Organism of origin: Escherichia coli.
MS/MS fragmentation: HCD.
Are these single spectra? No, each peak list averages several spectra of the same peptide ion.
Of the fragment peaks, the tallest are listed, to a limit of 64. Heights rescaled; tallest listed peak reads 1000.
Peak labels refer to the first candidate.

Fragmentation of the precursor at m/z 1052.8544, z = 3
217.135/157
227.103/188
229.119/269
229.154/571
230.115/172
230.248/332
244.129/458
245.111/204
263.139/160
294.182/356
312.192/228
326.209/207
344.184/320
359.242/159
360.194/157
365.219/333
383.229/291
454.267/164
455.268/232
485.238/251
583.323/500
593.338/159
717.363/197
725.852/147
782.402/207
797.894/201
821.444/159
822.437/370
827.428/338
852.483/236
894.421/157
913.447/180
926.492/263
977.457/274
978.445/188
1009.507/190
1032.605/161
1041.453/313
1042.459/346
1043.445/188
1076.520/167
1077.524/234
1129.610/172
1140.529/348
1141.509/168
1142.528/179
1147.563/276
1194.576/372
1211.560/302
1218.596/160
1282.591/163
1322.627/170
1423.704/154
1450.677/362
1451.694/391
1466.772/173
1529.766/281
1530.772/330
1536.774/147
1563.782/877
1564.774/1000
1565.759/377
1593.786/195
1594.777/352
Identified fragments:
| m/z | ion |
|---|---|
| 1564.774 | b16 isotope |
| 1563.782 | b16 |
| 244.129 | int TAA |
| 1451.694 | b15 isotope |
| 1565.759 | b16 2nd isotope |
| 1194.576 | b12 |
| 1450.677 | b15 |
| 294.182 | int PLT-18 |
| 1594.777 | y14 isotope |
| 1140.529 | y9 |
| 1042.459 | y8 isotope |
| 1530.772 | y14-64 isotope |
| 1041.453 | y8 |
| 1211.560 | y10 |
| 383.229 | int PLTA |
| 1529.766 | y14-64 |
| 1147.563 | y10-64 |
| 977.457 | y8-64 |
| 229.119 | b2 |
| 485.238 | b5 |
| 312.192 | int PLT |
| 782.402 | b16^2+ |
| 1593.786 | y14 |
| 978.445 | y8-64 isotope |
| 1043.445 | y8 2nd isotope |
| 1322.627 | b14 |
| 1076.520 | y9-64 |
| 454.267 | int PLTAA |
| 1282.591 | y11 |
| 1218.596 | y11-64 |
| 359.242 | y3 |
| 894.421 | y7 |
| 725.852 | b15^2+ |
Assignment: DLANALDTSHGVGAQLPLTAAVM(ox)EM(ox)MQALR - weak or DLANALDTSHGVGAQLPLTAAVM(ox)EMM(ox)QALR - weak
Positional isomers that this scan does not fully resolve.
Protein: 2-hydroxy-3-oxopropionate reductase (garR, P0ABQ2)
Protein positions: 239-268